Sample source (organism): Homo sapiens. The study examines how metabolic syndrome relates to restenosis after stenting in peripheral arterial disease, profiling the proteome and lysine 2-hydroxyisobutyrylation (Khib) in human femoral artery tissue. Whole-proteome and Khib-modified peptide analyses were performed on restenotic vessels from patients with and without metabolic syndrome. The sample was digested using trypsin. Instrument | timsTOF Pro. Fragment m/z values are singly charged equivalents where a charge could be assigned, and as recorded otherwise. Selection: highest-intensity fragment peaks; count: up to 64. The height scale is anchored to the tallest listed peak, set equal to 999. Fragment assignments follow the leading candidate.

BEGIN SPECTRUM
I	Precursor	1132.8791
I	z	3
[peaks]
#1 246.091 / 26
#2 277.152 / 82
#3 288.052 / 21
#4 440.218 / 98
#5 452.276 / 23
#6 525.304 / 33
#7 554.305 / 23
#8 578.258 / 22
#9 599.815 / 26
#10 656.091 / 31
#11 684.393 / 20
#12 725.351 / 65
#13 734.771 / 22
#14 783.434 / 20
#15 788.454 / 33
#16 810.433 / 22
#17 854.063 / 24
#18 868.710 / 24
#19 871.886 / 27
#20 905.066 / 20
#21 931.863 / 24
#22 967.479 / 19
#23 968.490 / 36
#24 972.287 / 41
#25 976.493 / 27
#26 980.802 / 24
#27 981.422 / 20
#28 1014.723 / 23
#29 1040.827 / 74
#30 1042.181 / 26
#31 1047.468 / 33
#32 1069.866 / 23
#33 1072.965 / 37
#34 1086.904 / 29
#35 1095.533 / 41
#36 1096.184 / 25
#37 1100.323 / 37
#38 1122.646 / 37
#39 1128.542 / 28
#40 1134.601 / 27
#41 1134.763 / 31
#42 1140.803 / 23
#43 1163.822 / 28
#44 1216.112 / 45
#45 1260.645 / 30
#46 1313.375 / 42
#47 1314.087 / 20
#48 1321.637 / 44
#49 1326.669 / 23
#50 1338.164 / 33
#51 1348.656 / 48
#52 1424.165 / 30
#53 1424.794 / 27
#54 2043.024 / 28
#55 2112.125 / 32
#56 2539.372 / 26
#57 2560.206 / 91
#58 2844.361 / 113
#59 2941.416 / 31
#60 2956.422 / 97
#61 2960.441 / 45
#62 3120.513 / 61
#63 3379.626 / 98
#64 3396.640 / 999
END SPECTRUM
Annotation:
- y27, 2844.36
- y29 +YL, 3120.51
- y29^3, 1040.83
- b2 +LY, 277.15
- b3 +Y, 440.22
- b6 +LN[Deamidated]G, 725.35
- b8 +IE, 967.48
- y18-H2O^2, 976.49
- parent, 3396.64
ID: LYYLN[Deamidated]GIEC[Carbamidomethyl]AASAMEMSAIAAHNAALLAYHR - 45%